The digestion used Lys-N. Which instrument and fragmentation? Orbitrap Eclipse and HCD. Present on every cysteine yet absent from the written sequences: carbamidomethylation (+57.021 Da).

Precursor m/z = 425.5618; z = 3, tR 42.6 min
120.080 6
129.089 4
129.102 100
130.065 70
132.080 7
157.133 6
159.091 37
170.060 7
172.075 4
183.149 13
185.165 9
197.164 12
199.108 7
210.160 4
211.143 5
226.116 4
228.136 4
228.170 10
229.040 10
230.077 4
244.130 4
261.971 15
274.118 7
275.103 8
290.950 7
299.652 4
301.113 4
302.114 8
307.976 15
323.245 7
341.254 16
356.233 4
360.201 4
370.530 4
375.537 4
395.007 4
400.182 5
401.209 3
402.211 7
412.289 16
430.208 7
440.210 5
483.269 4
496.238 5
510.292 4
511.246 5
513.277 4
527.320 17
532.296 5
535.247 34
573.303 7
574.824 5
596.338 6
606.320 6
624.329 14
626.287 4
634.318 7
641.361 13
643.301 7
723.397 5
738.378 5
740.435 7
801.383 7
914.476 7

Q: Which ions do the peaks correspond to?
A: 159.091 [imm. W] | 535.247 [y4] | 527.320 [b5] | 341.254 [b3] | 412.289 [b4] | 624.329 [b6-17] | 641.361 [b6] | 228.170 [b2] | 740.435 [b7] | 274.118 [y2-18] | 634.318 [y5] | 430.208 [int KDW] | 323.245 [b3-18] | 211.143 [b2-17] | 723.397 [b7-17] | 400.182 [int ADNV] | 210.160 [b2-18] | 301.113 [int ADN] | 483.269 [b9-18^2+] | 510.292 [b5-17]

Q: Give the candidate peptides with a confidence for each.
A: KVIADNVKDWS
Match confidence: 99%

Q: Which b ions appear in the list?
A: b2, b3, b4, b5, b6 and b7.